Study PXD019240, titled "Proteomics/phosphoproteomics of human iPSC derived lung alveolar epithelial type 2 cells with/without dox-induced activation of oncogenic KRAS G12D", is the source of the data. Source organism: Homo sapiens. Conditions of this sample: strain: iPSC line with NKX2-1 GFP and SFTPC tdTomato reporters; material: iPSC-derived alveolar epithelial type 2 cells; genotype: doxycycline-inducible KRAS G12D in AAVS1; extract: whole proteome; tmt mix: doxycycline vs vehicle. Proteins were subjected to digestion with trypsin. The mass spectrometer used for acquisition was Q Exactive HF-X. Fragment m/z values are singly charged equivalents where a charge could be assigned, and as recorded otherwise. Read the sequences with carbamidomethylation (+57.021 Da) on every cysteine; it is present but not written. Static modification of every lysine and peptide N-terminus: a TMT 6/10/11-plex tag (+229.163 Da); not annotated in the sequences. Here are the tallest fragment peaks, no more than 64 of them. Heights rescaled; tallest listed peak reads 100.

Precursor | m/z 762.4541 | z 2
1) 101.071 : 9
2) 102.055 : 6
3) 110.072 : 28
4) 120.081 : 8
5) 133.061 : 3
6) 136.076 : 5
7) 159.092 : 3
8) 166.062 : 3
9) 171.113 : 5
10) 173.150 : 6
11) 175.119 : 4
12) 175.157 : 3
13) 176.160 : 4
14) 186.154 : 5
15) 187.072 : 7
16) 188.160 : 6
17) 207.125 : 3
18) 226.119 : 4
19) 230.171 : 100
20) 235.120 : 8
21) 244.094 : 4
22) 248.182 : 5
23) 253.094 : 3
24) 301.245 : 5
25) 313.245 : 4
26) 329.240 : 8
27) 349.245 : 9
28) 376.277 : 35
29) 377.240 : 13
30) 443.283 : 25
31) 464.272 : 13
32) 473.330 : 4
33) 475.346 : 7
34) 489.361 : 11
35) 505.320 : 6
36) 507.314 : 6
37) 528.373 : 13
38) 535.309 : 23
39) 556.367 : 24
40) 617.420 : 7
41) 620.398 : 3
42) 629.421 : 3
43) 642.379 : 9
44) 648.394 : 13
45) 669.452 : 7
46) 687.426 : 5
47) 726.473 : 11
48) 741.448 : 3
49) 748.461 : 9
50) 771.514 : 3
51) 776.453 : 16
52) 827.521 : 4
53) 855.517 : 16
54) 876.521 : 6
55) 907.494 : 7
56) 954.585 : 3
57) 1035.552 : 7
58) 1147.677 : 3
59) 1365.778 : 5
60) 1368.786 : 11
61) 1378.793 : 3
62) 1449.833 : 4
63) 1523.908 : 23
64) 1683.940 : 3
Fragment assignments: 101.071 immonium Q; 120.081 immonium F; 230.171 tag ion; 349.245 a1; 376.277 y1; 377.240 b1; 464.272 b2; 489.361 y2; 507.314 a3; 535.309 b3; 617.420 y3; 620.398 a4; 648.394 b4; 748.461 y4; 776.453 b5; 876.521 y5; 907.494 b6; 1035.552 b7; 1147.677 y8; 1523.908 prec
Call: FSAIQMQLK [0.99]
Modifications: only the fixed ones; Elemental formula: C64[13C]8H120N14[15N]2O17S; Mass error: -0.7 ppm; Bonds covered: 8 of 8; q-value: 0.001; Order taken from the database: none